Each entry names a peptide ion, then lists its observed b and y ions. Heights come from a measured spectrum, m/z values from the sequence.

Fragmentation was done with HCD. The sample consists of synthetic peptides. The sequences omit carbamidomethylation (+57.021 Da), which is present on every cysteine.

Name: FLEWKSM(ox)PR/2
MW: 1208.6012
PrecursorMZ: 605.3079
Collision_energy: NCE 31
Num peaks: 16
175.119 6 y1
261.160 100 b2
272.172 18 y2
317.671 7 y5²⁺
390.202 54 b3
410.710 36 y6²⁺
419.207 10 y3
475.232 44 y7²⁺
506.239 89 y4
531.774 46 y8²⁺
576.282 10 b4
634.334 73 y5
791.409 3 b6
820.413 78 y6
949.456 74 y7
1062.540 4 y8

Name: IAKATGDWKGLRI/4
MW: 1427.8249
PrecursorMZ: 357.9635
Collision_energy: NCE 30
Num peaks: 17
132.102 4 y1
185.128 12 b2
288.203 11 y2
293.705 5 y5²⁺
329.182 3 b7²⁺
386.745 31 y6²⁺
401.287 12 y3
415.575 4 y11³⁺
439.254 7 y12³⁺
458.309 100 y4
472.769 17 y8²⁺
523.293 27 y9²⁺
558.812 57 y10²⁺
586.404 31 y5
622.859 4 y11²⁺
772.483 12 y6
944.531 13 y8

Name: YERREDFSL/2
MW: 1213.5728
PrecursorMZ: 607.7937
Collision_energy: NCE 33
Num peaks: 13
132.102 6 y1
219.134 11 y2
293.113 2 b2
303.161 2 b4²⁺
367.683 5 b5²⁺
425.196 100 b6²⁺
449.214 1 b3
461.741 31 y7²⁺
498.730 5 b7²⁺
526.262 1 y8²⁺
542.246 11 b8²⁺
605.315 2 b4
766.373 3 y6

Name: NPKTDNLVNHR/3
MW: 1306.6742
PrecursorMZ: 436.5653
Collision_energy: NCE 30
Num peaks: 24
156.593 2 y2²⁺
175.119 21 y1
212.103 1 b2
213.614 4 y3²⁺
263.148 7 y4²⁺
312.178 13 y2
319.690 4 y5²⁺
335.661 4 b6²⁺
340.198 3 b3
376.712 4 y6²⁺
426.221 100 y3
434.225 2 y7²⁺
441.246 1 b4
484.749 11 y8²⁺
525.289 61 y4
548.797 12 y9²⁺
556.273 9 b5
597.323 22 y10²⁺
638.373 6 y5
670.315 37 b6
752.416 4 y6
783.400 16 b7
867.443 2 y7
968.491 7 y8

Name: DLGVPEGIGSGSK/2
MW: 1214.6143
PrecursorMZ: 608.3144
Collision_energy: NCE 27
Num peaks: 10
229.118 11 b2
286.140 49 b3
385.208 14 b4
416.214 15 y9²⁺
435.220 3 y5
465.748 1 y10²⁺
605.325 3 y7
734.368 1 y8
831.421 100 y9
987.511 8 y11

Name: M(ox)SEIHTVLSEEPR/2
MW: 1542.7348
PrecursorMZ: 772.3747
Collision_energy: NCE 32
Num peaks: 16
175.119 30 y1
235.075 42 b2
272.172 100 y2
364.117 51 b3
401.214 16 y3
534.278 27 y9²⁺
590.820 5 y10²⁺
617.289 32 y5
715.308 7 b6
730.373 44 y6
814.376 5 b7
829.441 40 y7
927.460 5 b8
930.489 89 y8
1067.548 73 y9
1180.632 15 y10

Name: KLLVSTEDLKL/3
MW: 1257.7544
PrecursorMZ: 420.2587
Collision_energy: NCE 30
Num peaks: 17
132.102 35 y1
242.186 79 b2
244.658 3 y4²⁺
260.197 100 y2
271.189 6 b5²⁺
355.270 24 b3
359.703 6 y6²⁺
373.281 53 y3
454.339 24 b4
488.308 74 y4
541.371 9 b5
617.350 53 y5
642.419 9 b6
718.398 15 y6
805.430 12 y7
886.488 6 b8
904.499 6 y8

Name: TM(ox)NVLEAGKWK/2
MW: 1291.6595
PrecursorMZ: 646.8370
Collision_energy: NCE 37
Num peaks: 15
147.113 22 y1
249.090 100 b2
333.192 55 y2
363.133 65 b3
416.240 2 y7²⁺
461.287 13 y3
462.202 22 b4
518.309 30 y4
575.286 2 b5
589.346 53 y5
596.313 4 y10²⁺
718.388 40 y6
831.472 76 y7
930.541 18 y8
1044.584 33 y9

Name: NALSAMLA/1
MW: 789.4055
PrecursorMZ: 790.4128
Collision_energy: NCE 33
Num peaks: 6
186.087 47 b2
203.139 21 y2
299.171 100 b3
386.203 30 b4
457.241 39 b5
588.281 54 b6

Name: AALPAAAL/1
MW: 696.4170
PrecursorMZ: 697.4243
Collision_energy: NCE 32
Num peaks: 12
132.102 3 y1
143.081 8 b2
203.139 3 y2
256.166 6 b3
274.176 8 y3
345.213 4 y4
353.218 12 b4
424.255 23 b5
442.266 100 y5
495.293 22 b6
555.350 7 y6
566.330 9 b7

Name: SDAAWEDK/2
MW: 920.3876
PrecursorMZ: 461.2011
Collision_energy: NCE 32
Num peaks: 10
147.113 37 y1
203.066 100 b2
262.140 65 y2
274.103 46 b3
289.134 2 y4²⁺
391.182 30 y3
577.262 77 y4
648.299 58 y5
719.336 82 y6
834.363 17 y7